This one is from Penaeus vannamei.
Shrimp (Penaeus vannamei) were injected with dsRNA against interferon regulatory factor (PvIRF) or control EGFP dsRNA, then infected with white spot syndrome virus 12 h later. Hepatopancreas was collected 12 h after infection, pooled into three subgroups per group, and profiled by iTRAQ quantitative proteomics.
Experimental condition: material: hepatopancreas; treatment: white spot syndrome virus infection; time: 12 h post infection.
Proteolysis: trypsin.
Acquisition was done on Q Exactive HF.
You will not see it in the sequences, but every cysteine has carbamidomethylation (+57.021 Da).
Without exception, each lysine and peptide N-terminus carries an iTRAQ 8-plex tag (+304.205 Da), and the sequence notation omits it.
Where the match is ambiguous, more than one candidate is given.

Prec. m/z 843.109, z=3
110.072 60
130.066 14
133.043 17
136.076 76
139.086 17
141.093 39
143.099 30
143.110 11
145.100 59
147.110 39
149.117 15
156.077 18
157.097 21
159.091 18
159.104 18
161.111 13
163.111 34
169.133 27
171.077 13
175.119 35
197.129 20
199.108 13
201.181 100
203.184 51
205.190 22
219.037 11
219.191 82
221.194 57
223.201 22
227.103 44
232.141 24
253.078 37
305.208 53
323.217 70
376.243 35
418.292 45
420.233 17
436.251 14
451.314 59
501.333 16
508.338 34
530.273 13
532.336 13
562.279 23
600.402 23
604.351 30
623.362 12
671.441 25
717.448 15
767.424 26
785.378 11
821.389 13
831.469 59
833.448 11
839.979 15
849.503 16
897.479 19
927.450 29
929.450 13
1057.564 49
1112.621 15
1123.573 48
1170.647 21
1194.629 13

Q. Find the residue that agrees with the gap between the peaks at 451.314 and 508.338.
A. Peak-to-peak difference 57.024; matches glycine (G), residue mass 57.021.

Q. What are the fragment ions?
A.
  133.043 imm. C(cam)
  136.076 imm. Y
  451.314 y1
  501.333 b2
  508.338 y2
  600.402 b3
  623.362 y3
  671.441 b4
  767.424 y5
  831.469 b5
  927.450 y6
  1057.564 b7
  1123.573 y8
  1170.647 b8

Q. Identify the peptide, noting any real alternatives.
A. PVVACPEIYAPVCGSDGK (confidence 99%)

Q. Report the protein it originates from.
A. Kazal-type proteinase inhibitor (Q673H2), residues 125 to 142.

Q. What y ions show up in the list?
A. y1, y2, y3, y5, y6 and y8.